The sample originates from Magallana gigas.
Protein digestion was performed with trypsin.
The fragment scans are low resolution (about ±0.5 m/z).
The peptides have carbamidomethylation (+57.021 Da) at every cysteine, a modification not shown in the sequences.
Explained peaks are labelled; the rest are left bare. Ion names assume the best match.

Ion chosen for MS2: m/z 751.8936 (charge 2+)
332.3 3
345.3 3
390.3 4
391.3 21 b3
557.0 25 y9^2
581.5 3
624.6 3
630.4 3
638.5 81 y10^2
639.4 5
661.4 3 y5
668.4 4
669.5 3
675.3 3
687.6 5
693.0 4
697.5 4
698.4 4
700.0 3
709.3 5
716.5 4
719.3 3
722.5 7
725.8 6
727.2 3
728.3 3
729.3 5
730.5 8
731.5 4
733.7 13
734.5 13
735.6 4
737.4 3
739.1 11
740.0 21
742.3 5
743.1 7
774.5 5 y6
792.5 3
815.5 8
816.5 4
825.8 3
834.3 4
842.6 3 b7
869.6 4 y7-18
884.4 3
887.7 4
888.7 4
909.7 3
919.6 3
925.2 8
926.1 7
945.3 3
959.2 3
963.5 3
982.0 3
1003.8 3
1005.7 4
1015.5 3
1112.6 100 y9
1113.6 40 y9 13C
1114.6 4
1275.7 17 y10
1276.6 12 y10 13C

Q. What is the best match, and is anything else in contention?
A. NLYPQIIEDIER
Certainty: high

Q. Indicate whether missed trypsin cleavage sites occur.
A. No, none.

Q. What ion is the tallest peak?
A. The ion at m/z 1112.6 is y9, corresponding to the last 9 residues (PQIIEDIER), charge 1+.

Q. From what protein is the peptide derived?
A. F-box domain-containing protein (A0A8W8ISK5), residues 181 to 192; the same sequence is also encoded elsewhere (other genes: 4).

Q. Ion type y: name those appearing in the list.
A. y5, y6, y9 and y10.